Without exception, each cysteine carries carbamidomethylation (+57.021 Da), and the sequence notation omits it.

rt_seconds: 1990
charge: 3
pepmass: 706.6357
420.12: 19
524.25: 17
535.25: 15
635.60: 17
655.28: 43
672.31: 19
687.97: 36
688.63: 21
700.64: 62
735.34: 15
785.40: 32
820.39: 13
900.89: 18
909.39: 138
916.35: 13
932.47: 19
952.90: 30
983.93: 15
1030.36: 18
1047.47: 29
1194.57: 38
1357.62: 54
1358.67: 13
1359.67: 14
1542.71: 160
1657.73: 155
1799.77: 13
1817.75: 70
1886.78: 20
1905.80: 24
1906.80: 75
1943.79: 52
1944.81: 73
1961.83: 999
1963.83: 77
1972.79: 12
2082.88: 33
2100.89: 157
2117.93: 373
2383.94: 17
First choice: GVGSCDGQYFDFLHCIDK (fairly high)
Precursor error: -6.1 ppm | Share of listed intensity explained: 67% | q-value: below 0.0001 | Precursor neutral mass: 2116.885 Da | Order not fixed by the main ion series: G1-V2, G7-Q8, C15-K18
Peak assignments: 420.12 = internal-GSCD | 524.25 = y(8)++ | 535.25 = y(4) | 655.28 = y(5)-NH3 | 672.31 = y(5) | 700.64 = parent-H2O+++ | 785.40 = y(6) | 909.39 = y(14)++ | 932.47 = y(7) | 952.90 = y(15)++ | 1194.57 = y(9) | 1357.62 = y(10) | 1542.71 = y(12) | 1657.73 = y(13) | 1799.77 = y(14)-H2O | 1817.75 = y(14) | 1886.78 = y(15)-H2O | 1943.79 = y(16)-H2O | 1944.81 = y(16)-NH3 | 1961.83 = y(16)

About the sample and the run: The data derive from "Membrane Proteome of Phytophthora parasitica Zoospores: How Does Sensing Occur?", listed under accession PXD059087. Organism: Phytophthora nicotianae. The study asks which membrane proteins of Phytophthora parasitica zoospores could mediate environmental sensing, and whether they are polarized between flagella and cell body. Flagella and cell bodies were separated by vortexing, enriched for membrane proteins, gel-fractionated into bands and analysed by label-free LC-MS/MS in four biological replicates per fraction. Experimental condition: material: zoospore flagella membrane fraction; time: zoospore stage; medium: V8 liquid medium, then 2% water agar for 7 days, zoospores released in water; extract: membrane-enriched (Mem-PER), SDS-PAGE gel band in-gel tryptic digest. The enzyme used for digestion was trypsin. Tandem mass spectra were obtained on timsTOF Pro.